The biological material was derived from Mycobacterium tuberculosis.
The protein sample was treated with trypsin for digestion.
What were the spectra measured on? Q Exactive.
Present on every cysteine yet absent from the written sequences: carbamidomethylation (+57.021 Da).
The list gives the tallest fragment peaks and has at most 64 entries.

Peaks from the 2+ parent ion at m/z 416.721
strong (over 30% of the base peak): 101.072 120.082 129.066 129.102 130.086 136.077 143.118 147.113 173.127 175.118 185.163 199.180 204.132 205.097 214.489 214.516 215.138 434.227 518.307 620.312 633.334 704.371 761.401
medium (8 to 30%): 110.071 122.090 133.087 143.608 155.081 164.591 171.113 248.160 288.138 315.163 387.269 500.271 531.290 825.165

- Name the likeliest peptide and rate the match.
  AGADMLVR (confidence 99%)

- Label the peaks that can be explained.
    101.072 a(2)
  129.066 b(2)
  175.118 y(1)
  387.269 y(3)
  518.307 y(4)
  633.334 y(5)
  704.371 y(6)
  761.401 y(7)

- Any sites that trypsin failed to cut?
  Missed cleavages: none.

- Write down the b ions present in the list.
  b2.

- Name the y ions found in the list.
  y1, y3, y4, y5, y6 and y7.